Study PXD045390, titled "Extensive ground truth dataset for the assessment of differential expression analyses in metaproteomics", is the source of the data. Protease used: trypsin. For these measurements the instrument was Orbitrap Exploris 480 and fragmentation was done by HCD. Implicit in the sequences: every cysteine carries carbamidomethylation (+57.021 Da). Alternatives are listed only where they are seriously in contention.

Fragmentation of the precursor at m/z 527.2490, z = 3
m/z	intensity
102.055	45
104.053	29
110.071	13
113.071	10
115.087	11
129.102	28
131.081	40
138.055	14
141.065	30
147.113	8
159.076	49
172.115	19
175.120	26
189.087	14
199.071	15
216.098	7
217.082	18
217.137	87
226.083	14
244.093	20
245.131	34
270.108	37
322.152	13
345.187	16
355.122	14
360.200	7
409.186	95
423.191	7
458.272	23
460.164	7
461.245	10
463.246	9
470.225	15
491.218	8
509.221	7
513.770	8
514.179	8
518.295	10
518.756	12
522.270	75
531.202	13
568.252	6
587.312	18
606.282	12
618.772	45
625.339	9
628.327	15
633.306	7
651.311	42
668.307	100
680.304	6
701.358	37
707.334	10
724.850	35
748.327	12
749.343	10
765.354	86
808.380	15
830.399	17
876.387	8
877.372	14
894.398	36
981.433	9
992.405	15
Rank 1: MLVTDRDCQTGGAR, 99%
Mods: only the fixed ones
Chemical formula: C61H106N22O23S2
Calculated mass: 1578.7243 Da
Precursor mass error: +0.6 ppm
Matched intensity: 27%
Cleavages seen: 8 of 13
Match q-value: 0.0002
Precursor neutral mass: 1578.725 Da
Matched peaks:
ion	m/z
y1	175.120
y4	360.200
y5	461.245
y7	749.343
y10^2	568.252
y11^2	618.772
y12^2	668.307
y13^2	724.850
b2	245.131
a2	217.137
int. TGG	216.098
immonium M	104.053
Another precursor seems to contribute: ASENELSM(+15.99)R (2+), giving b2 159.076, y2 322.152, y3 409.186, y4 522.270, b5 531.202, y5 651.311, y6 765.354, y7 894.398, y8 981.433